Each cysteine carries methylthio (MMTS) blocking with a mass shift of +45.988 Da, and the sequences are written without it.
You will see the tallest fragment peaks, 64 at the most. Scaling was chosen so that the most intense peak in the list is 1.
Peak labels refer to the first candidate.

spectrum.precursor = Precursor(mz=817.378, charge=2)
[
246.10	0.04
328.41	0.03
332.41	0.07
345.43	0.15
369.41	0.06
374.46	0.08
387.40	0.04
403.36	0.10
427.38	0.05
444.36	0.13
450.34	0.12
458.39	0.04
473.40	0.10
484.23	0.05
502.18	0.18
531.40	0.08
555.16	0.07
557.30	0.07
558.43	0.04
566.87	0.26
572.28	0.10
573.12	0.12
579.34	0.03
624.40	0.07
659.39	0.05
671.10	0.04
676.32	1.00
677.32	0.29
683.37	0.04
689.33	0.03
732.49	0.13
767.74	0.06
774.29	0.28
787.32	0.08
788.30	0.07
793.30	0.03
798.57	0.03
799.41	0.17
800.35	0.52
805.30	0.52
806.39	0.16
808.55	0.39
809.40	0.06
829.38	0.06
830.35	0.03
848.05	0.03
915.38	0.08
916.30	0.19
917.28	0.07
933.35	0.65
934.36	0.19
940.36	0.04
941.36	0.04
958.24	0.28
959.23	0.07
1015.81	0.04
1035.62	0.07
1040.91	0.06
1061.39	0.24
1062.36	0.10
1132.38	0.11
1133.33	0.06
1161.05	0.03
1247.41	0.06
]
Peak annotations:
ion	m/z
y(3)	450.34
y(4)	579.34
y(5)	676.32
y(6)	805.30
y(7)	933.35
y(8)	1061.39
y(8)^2	531.40
y(9)	1132.38
y(9)^2	566.87
y(10)	1247.41
y(10)^2	624.40
y(12)^2	732.49
y(13)^2	767.74
b(5)	502.18
b(6)	573.12
b(8)	829.38
b(9)	958.24
y(6)-H2O	787.32
y(7)-H2O	915.38
y(7)-NH3	916.30
b(5)-H2O	484.23
b(6)-H2O	555.16
b(7)-H2O	683.37
b(9)-H2O	940.36
b(9)-NH3	941.36
p-H2O^2	808.55
y(5) M+1	677.32
y(6) M+1	806.39
b(8) M+1	830.35
y(7)-NH3 M+1	917.28
y(7) M+1	934.36
b(9) M+1	959.23
y(8) M+1	1062.36
y(9) M+1	1133.33
Possible peptides:
  [Acetyl]-GASEDAKQEPEQFR (99%)
PTMs: acetylation on the N-terminus | Chemical formula: C68H104N20O27 | Theoretical neutral mass: 1632.7380 Da | Intensity explained: 69% | Bonds covered: 10 of 13 | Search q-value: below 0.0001 | Protein match: RRM domain-containing protein (BEMITA_LOCUS4688, A0A9P0A6S8) | Protein positions: 2-15 | Protein's organism: Bemisia tabaci | Observed mass: 1632.741 Da

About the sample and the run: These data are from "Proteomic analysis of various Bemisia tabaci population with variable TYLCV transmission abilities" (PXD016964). In terms of species, the sample is from Bemisia tabaci. The sample: material: whole adult insects; medium: cotton seedlings. Proteins were digested with trypsin. Instrument | LTQ Orbitrap Velos. Fragment masses are of low resolution, good to about 0.5 m/z.